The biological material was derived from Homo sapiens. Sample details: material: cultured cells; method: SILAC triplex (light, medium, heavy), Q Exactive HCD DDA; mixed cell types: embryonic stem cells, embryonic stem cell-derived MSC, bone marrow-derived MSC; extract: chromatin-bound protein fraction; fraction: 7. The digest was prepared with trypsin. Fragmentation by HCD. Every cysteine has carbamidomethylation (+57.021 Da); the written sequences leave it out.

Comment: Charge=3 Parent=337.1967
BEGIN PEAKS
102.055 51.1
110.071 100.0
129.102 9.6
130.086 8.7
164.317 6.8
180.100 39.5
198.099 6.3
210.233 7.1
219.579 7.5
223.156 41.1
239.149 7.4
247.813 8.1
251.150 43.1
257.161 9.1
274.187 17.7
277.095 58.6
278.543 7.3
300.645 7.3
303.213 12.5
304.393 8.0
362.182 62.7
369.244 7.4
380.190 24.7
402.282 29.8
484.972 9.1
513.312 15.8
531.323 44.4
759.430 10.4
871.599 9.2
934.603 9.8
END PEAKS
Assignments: 303.213 y2, 402.282 y3, 531.323 y4, 759.430 y6, 251.150 b2, 380.190 b3, 129.102 y1-H2O, 130.086 y1-NH3, 513.312 y4-H2O, 257.161 y4-H2O++, 362.182 b3-H2O, 223.156 a2, 102.055 immonium E, 110.071 immonium H
Best hit: HIEVEVRK (almost certain, 99%)
Modifications: none; Theoretical neutral mass: 1008.5716 Da; Precursor mass error: -3.3 ppm; Intensity explained: 68%; Backbone bonds with an ion: 5 of 7; Organism: Homo sapiens; Stretches of unproven order: H1-I2, R7-K8